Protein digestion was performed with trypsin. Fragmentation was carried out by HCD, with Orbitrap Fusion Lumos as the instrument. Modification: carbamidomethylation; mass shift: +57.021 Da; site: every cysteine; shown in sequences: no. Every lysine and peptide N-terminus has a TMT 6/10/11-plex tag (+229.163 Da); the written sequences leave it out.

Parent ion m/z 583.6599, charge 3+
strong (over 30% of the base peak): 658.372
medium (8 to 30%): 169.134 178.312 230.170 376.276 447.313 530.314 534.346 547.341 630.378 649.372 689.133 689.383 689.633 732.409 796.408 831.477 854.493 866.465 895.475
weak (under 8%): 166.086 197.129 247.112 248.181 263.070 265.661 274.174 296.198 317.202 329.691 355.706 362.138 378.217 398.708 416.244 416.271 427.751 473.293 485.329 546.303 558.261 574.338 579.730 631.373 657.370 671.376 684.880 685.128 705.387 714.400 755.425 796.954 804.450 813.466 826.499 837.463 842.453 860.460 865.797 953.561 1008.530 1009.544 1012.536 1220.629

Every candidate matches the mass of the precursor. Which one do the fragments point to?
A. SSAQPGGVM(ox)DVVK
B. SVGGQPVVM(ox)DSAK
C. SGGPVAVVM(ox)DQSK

Answer: B
Count of matched b and y ions: 2 for A, 16 for B and 2 for C.

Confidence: 99%
Assigned peaks:
376.276: y(1) +K
447.313: y(2) +A
534.346: y(3) +S
649.372: y(4) +D
796.408: y(5) +M(ox)
398.708: y(5)++
895.475: y(6) +V
546.303: y(8)++ +PV
317.202: b(1) +S
416.271: b(2) +V
473.293: b(3) +G
530.314: b(4) +G
658.372: b(5) +Q
755.425: b(6) +P
854.493: b(7) +V
953.561: b(8) +V
732.409: y(5)-CH4SO
831.477: y(6)-CH4SO
837.463: b(7)-NH3
630.378: a(5)
826.499: a(7)
169.134: int. PV-CO
197.129: int. PV
247.112: int. VM(ox)
263.070: int. M(ox)D
296.198: int. PVV
362.138: int. VM(ox)D
558.261: int. PVVM(ox)D
230.170: intact tag